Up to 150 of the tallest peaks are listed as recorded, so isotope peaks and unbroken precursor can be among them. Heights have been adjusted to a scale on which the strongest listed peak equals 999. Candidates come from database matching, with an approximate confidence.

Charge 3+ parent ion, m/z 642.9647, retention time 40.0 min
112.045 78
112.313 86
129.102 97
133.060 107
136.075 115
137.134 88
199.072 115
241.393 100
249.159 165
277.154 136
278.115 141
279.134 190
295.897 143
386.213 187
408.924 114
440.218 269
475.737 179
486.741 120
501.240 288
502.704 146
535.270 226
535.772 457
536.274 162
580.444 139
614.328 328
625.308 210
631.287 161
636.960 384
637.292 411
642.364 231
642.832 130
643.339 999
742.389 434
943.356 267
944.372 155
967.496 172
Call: QDDTGAKDEPQQLDNPR
Reliability: 90%
Chemical formula: C77H123N25O33
Calculated monoisotopic mass: 1925.8715 Da
Observed mass: 1925.872 Da
Order not shown by the fragments: Q1-E9, P10-Q11, N15-R17
Fragment assignments: 386.213 y3, 475.737 y8-NH3++, 501.240 y4, 614.328 y5, 636.960 precursor-H2O+++, 637.292 precursor-H2O+++ isotope, 742.389 y6, 943.356 b9-NH3, 967.496 y8

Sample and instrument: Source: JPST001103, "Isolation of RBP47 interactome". Species of origin: Arabidopsis thaliana. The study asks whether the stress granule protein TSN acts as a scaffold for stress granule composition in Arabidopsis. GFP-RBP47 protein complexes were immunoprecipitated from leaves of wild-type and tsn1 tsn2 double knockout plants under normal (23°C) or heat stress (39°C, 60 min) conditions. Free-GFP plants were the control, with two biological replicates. Sample conditions: material: leaf; extract: anti-GFP immunoprecipitate, on-bead tryptic digest. Peptides were generated by digestion with trypsin. The instrument used was LTQ Orbitrap.